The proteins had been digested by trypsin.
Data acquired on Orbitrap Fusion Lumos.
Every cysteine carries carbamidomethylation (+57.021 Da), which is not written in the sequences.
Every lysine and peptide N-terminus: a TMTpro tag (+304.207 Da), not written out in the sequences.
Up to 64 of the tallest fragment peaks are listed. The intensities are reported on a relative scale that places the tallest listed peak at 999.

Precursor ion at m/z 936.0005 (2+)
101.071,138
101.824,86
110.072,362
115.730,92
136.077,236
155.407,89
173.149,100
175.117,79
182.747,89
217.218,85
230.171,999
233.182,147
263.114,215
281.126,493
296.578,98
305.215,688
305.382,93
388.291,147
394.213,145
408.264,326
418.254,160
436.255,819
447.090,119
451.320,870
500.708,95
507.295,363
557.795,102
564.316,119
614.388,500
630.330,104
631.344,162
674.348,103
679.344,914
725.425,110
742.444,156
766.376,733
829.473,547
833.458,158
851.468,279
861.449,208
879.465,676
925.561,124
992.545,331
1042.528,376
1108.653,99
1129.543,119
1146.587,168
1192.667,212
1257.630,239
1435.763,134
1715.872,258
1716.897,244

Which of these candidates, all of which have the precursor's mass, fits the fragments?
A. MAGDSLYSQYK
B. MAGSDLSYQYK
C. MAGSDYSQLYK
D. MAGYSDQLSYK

A, sequence MAGDSLYSQYK. Matches among the b and y ions: 16 for A, 12 for B, 8 for C and 7 for D.

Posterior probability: 0.99
Interpreted peaks:
101.071 → imm. Q
136.077 → imm. Y
305.215 → cleaved tag
408.264 → a1
436.255 → b1
451.320 → y1
507.295 → b2
564.316 → b3
614.388 → y2
674.348 → y9-NH3^2+
679.344 → b4
725.425 → y3-NH3
742.444 → y3
766.376 → b5
829.473 → y4
851.468 → a6
861.449 → b6-H2O
879.465 → b6
992.545 → y5
1042.528 → b7
1129.543 → b8
1192.667 → y7
1257.630 → b9
1435.763 → y10